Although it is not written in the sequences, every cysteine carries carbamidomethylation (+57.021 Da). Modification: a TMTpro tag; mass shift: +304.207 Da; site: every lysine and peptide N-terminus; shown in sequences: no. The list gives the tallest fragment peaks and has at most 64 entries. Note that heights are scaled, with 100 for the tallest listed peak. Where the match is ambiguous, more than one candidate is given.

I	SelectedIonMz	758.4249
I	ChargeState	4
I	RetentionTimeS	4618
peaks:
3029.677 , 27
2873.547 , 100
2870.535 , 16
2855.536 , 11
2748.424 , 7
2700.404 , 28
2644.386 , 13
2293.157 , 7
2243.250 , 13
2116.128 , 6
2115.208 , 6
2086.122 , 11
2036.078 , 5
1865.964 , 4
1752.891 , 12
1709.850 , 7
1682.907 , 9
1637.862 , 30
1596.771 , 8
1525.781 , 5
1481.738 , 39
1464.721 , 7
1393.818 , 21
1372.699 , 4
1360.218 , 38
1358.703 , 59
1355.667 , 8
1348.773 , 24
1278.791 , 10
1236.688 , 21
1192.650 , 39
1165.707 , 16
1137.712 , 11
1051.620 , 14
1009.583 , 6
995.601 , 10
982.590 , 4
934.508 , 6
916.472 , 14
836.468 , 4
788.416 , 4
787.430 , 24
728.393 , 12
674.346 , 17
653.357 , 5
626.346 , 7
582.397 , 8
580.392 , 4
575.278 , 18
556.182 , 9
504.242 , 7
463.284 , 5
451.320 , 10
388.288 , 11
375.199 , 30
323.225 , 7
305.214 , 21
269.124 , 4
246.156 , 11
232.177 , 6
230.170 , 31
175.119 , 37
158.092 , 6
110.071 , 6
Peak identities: {"175.119": "y1", "375.199": "y3", "504.242": "y4", "575.278": "y5", "674.346": "y6", "787.430": "y7", "916.472": "y8", "1348.773": "y9", "1637.862": "y12", "1752.891": "y13", "1865.964": "y14", "2036.078": "y16", "995.601": "b3", "1165.707": "b5", "1278.791": "b6", "1393.818": "b7", "1682.907": "b10", "2115.208": "b11", "158.092": "y1-NH3", "1137.712": "a5", "305.214": "intact tag"}
Suggested sequence: KEEGIIDSSDKEIVAEAER, confident
Calculated monoisotopic mass: 3029.6702 Da
Share of listed intensity explained: 34%
Bond coverage: 12 of 18
Species: Mus musculus
Observed mass: 3029.670 Da

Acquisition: The biological material was derived from Mus musculus. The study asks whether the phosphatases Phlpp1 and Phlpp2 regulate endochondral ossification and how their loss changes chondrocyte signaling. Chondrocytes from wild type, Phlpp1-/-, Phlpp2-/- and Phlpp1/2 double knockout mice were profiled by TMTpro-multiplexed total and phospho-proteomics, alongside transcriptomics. Digest: trypsin. The spectra were recorded on Orbitrap Fusion Lumos.